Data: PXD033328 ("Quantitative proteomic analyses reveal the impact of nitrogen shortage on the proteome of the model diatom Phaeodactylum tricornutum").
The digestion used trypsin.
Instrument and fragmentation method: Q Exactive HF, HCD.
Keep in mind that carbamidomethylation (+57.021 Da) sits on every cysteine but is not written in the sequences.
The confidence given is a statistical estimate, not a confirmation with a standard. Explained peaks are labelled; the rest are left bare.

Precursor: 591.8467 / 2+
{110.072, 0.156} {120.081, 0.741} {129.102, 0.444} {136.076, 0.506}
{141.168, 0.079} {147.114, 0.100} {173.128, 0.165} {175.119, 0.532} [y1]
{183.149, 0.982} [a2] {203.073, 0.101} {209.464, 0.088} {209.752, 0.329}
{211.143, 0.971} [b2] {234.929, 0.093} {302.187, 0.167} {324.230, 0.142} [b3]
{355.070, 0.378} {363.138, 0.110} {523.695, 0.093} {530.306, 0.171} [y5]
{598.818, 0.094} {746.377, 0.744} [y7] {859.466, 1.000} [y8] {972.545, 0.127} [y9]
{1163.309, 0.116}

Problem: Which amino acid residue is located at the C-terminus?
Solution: Arginine, written R.

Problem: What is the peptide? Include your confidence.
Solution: IPIISEAVNAR (very strong)